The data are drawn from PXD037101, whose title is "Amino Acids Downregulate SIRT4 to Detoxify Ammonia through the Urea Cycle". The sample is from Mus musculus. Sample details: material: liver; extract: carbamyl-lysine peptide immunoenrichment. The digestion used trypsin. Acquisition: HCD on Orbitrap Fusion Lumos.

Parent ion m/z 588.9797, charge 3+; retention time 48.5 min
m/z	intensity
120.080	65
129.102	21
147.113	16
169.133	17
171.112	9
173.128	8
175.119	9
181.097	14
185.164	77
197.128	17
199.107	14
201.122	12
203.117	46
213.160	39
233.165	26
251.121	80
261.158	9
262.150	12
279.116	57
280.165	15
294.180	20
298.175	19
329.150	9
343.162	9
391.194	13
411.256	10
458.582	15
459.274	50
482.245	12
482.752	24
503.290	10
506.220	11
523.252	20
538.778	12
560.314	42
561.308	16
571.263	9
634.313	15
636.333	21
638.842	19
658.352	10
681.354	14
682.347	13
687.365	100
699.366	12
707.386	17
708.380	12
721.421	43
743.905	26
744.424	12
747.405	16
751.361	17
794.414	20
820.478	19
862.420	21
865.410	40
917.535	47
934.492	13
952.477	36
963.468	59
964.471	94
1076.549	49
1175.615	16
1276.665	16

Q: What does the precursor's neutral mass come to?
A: Subtract 1.00728 from the m/z and multiply the result by 3: 1763.917 Da.

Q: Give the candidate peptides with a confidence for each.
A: FMLPTVITDIKDESR
Est. probability: 99%

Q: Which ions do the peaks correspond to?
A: immonium F = 120.080 | y1 = 175.119 | a2 = 251.121 | y2 = 262.150 | b2 = 279.116 | internal PTV-H2O = 280.165 | internal PTV = 298.175 | y3 = 391.194 | internal LPTV = 411.256 | y12+++ = 458.582 | y8++ = 482.245 | y4 = 506.220 | y9++ = 538.778 | y5 = 634.313 | y11++ = 638.842 | y12++ = 687.365 | y13++ = 743.905 | y6 = 747.405 | y7 = 862.420 | y8 = 963.468 | y9 = 1076.549 | y10 = 1175.615 | y11 = 1276.665